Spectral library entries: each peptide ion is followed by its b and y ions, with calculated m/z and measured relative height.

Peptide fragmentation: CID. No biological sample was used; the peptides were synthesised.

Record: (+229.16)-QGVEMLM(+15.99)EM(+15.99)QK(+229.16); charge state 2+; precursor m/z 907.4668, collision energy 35
{358.229, 43} [b1]
{376.276, 29} [y1]
{415.250, 33} [b2]
{504.334, 23} [y2]
{514.319, 78} [b3]
{643.361, 100} [b4]
{651.370, 41} [y3]
{700.345, 2} [y9 2+]
{728.856, 3} [y10 2+]
{774.402, 72} [b5]
{780.412, 25} [y4]
{887.486, 74} [b6]
{927.448, 21} [y5]
{1034.521, 24} [b7]
{1040.532, 23} [y6]
{1163.564, 45} [b8]
{1171.572, 36} [y7]
{1300.615, 33} [y8]
{1310.599, 18} [b9]
{1399.683, 4} [y9]
{1438.658, 26} [b10]
{1456.705, 34} [y10]

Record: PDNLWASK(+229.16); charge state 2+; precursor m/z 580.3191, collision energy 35
{213.087, 2} [b2]
{327.130, 18} [b3]
{376.276, 34} [y1]
{417.258, 1} [y5 2+]
{440.214, 28} [b4]
{463.308, 68} [y2]
{474.279, 2} [y6 2+]
{531.793, 2} [y7 2+]
{534.345, 100} [y3]
{626.293, 39} [b5]
{697.330, 25} [b6]
{720.424, 89} [y4]
{784.362, 7} [b7]
{833.508, 7} [y5]
{947.551, 4} [y6]

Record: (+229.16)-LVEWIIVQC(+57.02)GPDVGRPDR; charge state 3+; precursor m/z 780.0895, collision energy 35
{272.154, 1} [y4 2+]
{300.664, 3} [y5 2+]
{343.254, 9} [b1]
{350.198, 100} [y6 2+]
{387.199, 13} [y3]
{442.323, 6} [b2]
{484.749, 4} [y9 2+]
{543.300, 5} [y4]
{564.764, 3} [y10 2+]
{571.365, 16} [b3]
{600.321, 2} [y5]
{628.794, 3} [y11 2+]
{678.328, 6} [y12 2+]
{699.390, 11} [y6]
{734.870, 3} [y13 2+]
{757.445, 25} [b4]
{814.417, 2} [y7]
{870.529, 29} [b5]
{884.452, 8} [y15 2+]
{911.469, 1} [y8]
{948.973, 7} [y16 2+]
{968.491, 5} [y9]
{976.535, 24} [b15 2+]
{983.613, 22} [b6]
{998.507, 20} [y17 2+]
{1025.061, 2} [b16 2+]
{1082.681, 100} [b7]
{1128.521, 1} [y10]
{1210.740, 5} [b8]
{1370.770, 2} [b9]
{1427.792, 2} [b10]
{1639.872, 22} [b12]
{1738.940, 1} [b13]

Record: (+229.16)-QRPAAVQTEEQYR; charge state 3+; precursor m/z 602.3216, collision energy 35
{175.119, 6} [y1]
{257.669, 6} [b2 2+]
{298.145, 13} [y4 2+]
{306.195, 2} [b3 2+]
{338.182, 5} [y2]
{341.714, 6} [b4 2+]
{358.229, 8} [b1]
{362.667, 4} [y5 2+]
{377.232, 9} [b5 2+]
{413.190, 19} [y6 2+]
{426.766, 12} [b6 2+]
{466.241, 24} [y3]
{477.220, 15} [y7 2+]
{490.796, 28} [b7 2+]
{514.330, 14} [b2]
{526.754, 13} [y8 2+]
{541.319, 20} [b8 2+]
{562.273, 25} [y9 2+]
{595.283, 18} [y4]
{605.841, 8} [b9 2+]
{611.383, 2} [b3]
{646.318, 4} [y11 2+]
{670.362, 44} [b10 2+]
{682.420, 13} [b4]
{724.326, 24} [y5]
{734.391, 69} [b11 2+]
{753.457, 8} [b5]
{815.923, 30} [b12 2+]
{825.374, 100} [y6]
{852.525, 8} [b6]
{953.432, 15} [y7]
{980.584, 4} [b7]
{1052.501, 5} [y8]
{1123.538, 3} [y9]
{1210.674, 1} [b9]
{1291.628, 6} [y11]
{1339.717, 2} [b10]

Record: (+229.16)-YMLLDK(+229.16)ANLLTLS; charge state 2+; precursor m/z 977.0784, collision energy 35
{393.234, 6} [b1]
{524.274, 8} [b2]
{544.847, 1} [y8 2+]
{546.350, 1} [y5]
{602.361, 1} [y9 2+]
{611.867, 8} [b6 2+]
{637.358, 11} [b3]
{647.386, 8} [b7 2+]
{658.903, 1} [y10 2+]
{660.393, 7} [y6]
{704.407, 57} [b8 2+]
{715.445, 4} [y11 2+]
{750.442, 11} [b4]
{760.949, 100} [b9 2+]
{780.965, 1} [y12 2+]
{817.491, 98} [b10 2+]
{865.469, 57} [b5]
{868.015, 84} [b11 2+]
{924.557, 57} [b12 2+]
{1088.688, 33} [y8]
{1203.715, 8} [y9]
{1222.727, 5} [b6]
{1293.764, 5} [b7]
{1316.799, 6} [y10]
{1407.807, 4} [b8]
{1429.883, 4} [y11]
{1520.891, 4} [b9]
{1560.923, 2} [y12]
{1633.975, 2} [b10]